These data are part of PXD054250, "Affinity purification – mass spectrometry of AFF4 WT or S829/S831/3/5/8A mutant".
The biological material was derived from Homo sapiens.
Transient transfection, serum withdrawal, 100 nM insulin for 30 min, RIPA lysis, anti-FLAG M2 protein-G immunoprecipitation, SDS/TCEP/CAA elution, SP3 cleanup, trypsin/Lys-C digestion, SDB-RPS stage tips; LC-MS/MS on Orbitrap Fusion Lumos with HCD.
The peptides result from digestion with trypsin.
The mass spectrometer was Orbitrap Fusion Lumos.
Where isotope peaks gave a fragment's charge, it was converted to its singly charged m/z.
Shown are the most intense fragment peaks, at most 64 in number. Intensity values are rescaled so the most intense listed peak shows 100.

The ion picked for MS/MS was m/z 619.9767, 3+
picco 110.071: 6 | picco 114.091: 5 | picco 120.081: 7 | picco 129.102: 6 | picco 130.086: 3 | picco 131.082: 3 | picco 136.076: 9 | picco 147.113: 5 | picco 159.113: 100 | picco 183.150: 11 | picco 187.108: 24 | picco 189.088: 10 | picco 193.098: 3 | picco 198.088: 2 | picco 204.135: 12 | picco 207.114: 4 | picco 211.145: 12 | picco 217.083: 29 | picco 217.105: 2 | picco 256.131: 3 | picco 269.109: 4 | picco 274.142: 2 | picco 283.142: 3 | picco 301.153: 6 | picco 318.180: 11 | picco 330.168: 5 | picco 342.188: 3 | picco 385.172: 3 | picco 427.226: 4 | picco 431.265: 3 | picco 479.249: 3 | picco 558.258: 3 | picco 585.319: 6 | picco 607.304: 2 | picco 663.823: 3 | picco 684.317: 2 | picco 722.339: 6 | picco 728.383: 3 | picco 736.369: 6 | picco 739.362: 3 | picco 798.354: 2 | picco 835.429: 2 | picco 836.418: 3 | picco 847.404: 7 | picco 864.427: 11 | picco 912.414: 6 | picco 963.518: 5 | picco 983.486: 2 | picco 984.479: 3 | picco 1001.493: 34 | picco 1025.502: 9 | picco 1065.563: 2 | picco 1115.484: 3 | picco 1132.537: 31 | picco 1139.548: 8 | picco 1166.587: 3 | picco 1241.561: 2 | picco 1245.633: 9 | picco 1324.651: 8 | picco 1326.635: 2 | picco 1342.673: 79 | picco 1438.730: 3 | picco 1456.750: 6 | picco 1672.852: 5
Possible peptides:
#1 SVSELPIMHQDW[Trp->Kynurenin]LNGK, probability 85%
Precursor mass error: -0.4 ppm | Share of listed intensity explained: 81% | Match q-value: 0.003
Fragment annotation:
picco 110.071: 6 (H immonium) | picco 114.091: 5 (?) | picco 120.081: 7 (?) | picco 129.102: 6 (y(1)-H2O) | picco 130.086: 3 (y(1)-NH3) | picco 131.082: 3 (?) | picco 136.076: 9 (?) | picco 147.113: 5 (y(1)) | picco 159.113: 100 (a(2)) | picco 183.150: 11 (int LP-CO) | picco 187.108: 24 (b(2)) | picco 189.088: 10 (int SE-CO) | picco 193.098: 3 (?) | picco 198.088: 2 (?) | picco 204.135: 12 (y(2)) | picco 207.114: 4 (?) | picco 211.145: 12 (int LP) | picco 217.083: 29 (int SE) | picco 217.105: 2 (?) | picco 256.131: 3 (b(3)-H2O) | picco 269.109: 4 (int MH) | picco 274.142: 2 (b(3)) | picco 283.142: 3 (?) | picco 301.153: 6 (y(3)-NH3) | picco 318.180: 11 (y(3)) | picco 330.168: 5 (int SEL) | picco 342.188: 3 (int PIM) | picco 385.172: 3 (b(4)-H2O) | picco 427.226: 4 (?) | picco 431.265: 3 (y(4)) | picco 479.249: 3 (int PIMH) | picco 558.258: 3 (y(9)-NH3++) | picco 585.319: 6 (?) | picco 607.304: 2 (int PIMHQ) | picco 663.823: 3 (?) | picco 684.317: 2 (?) | picco 722.339: 6 (int PIMHQD) | picco 728.383: 3 (y(12)++) | picco 736.369: 6 (y(6)) | picco 739.362: 3 (?) | picco 798.354: 2 (?) | picco 835.429: 2 (?) | picco 836.418: 3 (y(14)++) | picco 847.404: 7 (y(7)-NH3) | picco 864.427: 11 (y(7)) | picco 912.414: 6 (?) | picco 963.518: 5 (?) | picco 983.486: 2 (y(8)-H2O) | picco 984.479: 3 (y(8)-NH3) | picco 1001.493: 34 (y(8)) | picco 1025.502: 9 (?) | picco 1065.563: 2 (?) | picco 1115.484: 3 (y(9)-NH3) | picco 1132.537: 31 (y(9)) | picco 1139.548: 8 (?) | picco 1166.587: 3 (?) | picco 1241.561: 2 (?) | picco 1245.633: 9 (y(10)) | picco 1324.651: 8 (y(11)-H2O) | picco 1326.635: 2 (?) | picco 1342.673: 79 (y(11)) | picco 1438.730: 3 (y(12)-NH3) | picco 1456.750: 6 (?) | picco 1672.852: 5 (?)